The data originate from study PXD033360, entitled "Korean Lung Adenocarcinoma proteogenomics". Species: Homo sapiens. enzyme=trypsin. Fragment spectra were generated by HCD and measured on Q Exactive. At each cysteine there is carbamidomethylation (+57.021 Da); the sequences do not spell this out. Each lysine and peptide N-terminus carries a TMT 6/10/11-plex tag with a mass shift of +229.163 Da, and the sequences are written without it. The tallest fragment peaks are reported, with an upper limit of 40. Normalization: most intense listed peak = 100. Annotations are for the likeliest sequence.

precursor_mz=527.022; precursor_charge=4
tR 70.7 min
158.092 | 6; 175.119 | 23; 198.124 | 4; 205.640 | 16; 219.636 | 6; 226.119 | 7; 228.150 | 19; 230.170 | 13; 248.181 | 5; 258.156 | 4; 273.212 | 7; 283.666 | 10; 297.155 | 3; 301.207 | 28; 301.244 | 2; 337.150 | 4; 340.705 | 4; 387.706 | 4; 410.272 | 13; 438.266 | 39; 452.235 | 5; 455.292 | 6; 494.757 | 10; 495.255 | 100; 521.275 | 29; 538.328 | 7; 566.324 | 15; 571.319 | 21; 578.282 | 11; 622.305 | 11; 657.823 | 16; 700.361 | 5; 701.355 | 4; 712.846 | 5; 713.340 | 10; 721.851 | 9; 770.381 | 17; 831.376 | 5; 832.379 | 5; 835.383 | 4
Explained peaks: 158.092 = y1-NH3, 175.119 = y1, 198.124 = internal QP-CO, 219.636 = b2++, 226.119 = internal QP, 230.170 = tag ion, 273.212 = a1, 283.666 = b3++, 297.155 = internal PQA, 301.207 = b1, 387.706 = b5-NH3++, 410.272 = a2, 438.266 = b2, 521.275 = y9++, 538.328 = a3, 566.324 = b3, 571.319 = y5, 622.305 = y11++, 657.823 = y12++, 700.361 = y6, 712.846 = y13-H2O++, 713.340 = y13-NH3++, 721.851 = y13++, 770.381 = y14++
Peptide call: AHQPQASDANREPVAER 99%
Modifications: only the fixed ones | Chemical formula: C84[13C]4H142N29[15N]O30 | Monoisotopic mass: 2104.0613 Da | Matched intensity: 60% | Organism: Homo sapiens | Precursor neutral mass: 2104.059 Da